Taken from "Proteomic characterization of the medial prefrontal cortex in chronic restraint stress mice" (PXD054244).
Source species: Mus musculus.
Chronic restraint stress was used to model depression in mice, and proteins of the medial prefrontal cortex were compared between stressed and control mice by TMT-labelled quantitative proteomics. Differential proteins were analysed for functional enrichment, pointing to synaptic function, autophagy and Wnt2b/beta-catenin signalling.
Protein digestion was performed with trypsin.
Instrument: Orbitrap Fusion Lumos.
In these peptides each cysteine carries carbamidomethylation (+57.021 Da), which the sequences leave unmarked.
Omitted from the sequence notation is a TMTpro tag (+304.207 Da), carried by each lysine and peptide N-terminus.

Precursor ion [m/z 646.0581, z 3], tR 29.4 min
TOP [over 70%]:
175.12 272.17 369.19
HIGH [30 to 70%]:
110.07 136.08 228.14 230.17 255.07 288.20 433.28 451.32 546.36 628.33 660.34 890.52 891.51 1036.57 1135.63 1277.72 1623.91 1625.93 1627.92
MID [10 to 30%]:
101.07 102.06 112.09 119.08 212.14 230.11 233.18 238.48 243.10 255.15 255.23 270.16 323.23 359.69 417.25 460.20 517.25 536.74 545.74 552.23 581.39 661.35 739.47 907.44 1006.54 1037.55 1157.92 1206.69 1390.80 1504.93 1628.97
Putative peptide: QLIAGGNKEELR
Confidence in the match: 0.99
Chemical formula: C72[13C]14H148N20[15N]4O25
Precursor mass error: +6.5 ppm
Cleavages seen: 7 of 11
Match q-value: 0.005
Source protein: Phosphopentomutase (Pgm2, Q7TSV4)
Residues: 45-56
Order not shown by the fragments: G5-E9
Peaks accounted for: 101.07 is imm. Q; 102.06 is imm. E; 112.09 is imm. R-NH3; 175.12 is y(1); 288.20 is y(2); 417.25 is y(3); 433.28 is b(1); 546.36 is b(2); 1206.69 is y(8); 1277.72 is y(9); 1390.80 is y(10)